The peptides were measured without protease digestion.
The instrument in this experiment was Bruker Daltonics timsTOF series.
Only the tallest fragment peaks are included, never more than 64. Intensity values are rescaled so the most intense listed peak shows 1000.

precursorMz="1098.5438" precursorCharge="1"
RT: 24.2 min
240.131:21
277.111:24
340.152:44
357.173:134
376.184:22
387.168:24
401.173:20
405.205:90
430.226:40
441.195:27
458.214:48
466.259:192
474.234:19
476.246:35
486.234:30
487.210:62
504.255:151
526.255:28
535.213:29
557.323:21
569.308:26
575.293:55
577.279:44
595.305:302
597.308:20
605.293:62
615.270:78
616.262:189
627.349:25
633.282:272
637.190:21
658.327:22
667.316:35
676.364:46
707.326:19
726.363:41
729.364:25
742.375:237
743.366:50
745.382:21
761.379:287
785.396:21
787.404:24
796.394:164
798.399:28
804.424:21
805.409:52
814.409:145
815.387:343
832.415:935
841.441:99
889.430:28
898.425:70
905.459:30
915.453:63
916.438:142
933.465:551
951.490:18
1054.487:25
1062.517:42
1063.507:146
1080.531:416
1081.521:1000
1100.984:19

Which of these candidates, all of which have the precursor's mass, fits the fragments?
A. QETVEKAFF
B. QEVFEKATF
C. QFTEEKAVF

B
How many b and y ions match? 3 for A, 9 for B and 1 for C.

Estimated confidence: 0.99
Marked peaks: 466.26 y4; 595.31 y5; 742.38 y6; 841.44 y7; 357.17 b3; 633.28 b5; 761.38 b6; 832.42 b7; 933.47 b8; 486.23 b4-H2O; 487.21 b4-NH3; 615.27 b5-H2O; 616.26 b5-NH3; 743.37 b6-H2O; 814.41 b7-H2O; 815.39 b7-NH3; 915.45 b8-H2O; 916.44 b8-NH3; 605.29 a5; 804.42 a7; 905.46 a8; 1080.53 parent-H2O; 1081.52 parent-NH3; 376.18 int EVF; 405.21 int FEK; 430.23 int EKAT; 476.25 int FEKA